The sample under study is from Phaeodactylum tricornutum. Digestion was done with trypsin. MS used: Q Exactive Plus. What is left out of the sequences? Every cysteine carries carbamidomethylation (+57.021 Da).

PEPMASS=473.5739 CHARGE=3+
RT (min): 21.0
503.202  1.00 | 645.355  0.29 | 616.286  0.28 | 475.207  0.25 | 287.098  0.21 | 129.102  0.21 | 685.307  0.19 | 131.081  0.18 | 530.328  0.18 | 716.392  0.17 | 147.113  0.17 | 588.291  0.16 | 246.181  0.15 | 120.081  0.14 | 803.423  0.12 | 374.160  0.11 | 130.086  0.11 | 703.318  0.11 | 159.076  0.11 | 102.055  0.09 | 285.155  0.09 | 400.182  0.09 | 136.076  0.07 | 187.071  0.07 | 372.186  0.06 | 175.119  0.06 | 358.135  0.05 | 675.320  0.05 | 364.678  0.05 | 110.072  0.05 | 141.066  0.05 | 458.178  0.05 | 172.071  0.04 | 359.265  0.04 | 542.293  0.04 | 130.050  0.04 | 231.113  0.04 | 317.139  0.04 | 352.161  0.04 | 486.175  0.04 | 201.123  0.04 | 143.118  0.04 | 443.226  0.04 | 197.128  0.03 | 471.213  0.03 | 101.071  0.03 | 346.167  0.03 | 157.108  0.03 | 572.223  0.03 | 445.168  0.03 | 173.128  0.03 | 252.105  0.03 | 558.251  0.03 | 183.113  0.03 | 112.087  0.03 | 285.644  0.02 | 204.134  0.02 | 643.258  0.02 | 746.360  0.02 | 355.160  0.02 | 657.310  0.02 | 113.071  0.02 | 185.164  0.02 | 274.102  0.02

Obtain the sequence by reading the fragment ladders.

With m/z 473.5739 and charge 3+, the precursor has a neutral mass of 1417.700 Da.

y ladder, starting at 19.018 for water plus a proton, read from the C-terminus:
y1 147.113: +128.095 = K
y2 246.181: +99.068 = V
y3 359.265: +113.084 = L/I
y5 530.328: +171.063 = a gap that may be G + N (this step gives no order)
y6 645.355: +115.027 = D
y7 716.392: +71.037 = A
y8 803.423: +87.031 = S
Mass difference, last y ion to MH+: 615.28 = a gap (residues unknown)

b series from the N-terminal end, starting value H+ (1.007):
b2 317.139: +316.132 = a gap that may be C(+57.02) + R (this step gives no order)
b3 374.160: +57.021 = G
b4 503.202: +129.042 = E
b5 616.286: +113.084 = L/I
b6 703.318: +87.032 = S

Reading, N- to C-terminus: (316.132 Da)GELSAD(171.063 Da)LVK (unresolved stretches are given as masses). Any L could be I.

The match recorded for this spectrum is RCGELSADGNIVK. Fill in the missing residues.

316.132 Da is RC[+57.0215], whose residues add up to 316.132.
171.063 Da is GN, whose residues add up to 171.064.
The peptide's calculated mass is 1417.698 Da.

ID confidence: 0.99
Identified fragments:
147.113  y1
246.181  y2
359.265  y3
530.328  y5
645.355  y6
716.392  y7
803.423  y8
317.139  b2
374.160  b3
503.202  b4
252.105  b4^2
616.286  b5
703.318  b6
352.161  b6^2
129.102  y1-18
130.086  y1-17
486.175  b4-17
685.307  b6-18
346.167  a3
475.207  a4
588.291  a5
675.320  a6
131.081  SA-28 internal
141.066  SA-18 internal
159.076  SA internal
172.071  GN internal
173.128  LS-28 internal
183.113  LS-18 internal
187.071  GE internal
201.123  LS internal
274.102  SAD internal
285.155  GNI internal
287.098  DGN internal
358.135  ADGN internal
400.182  DGNI internal
102.055  imm E
112.087  imm R-17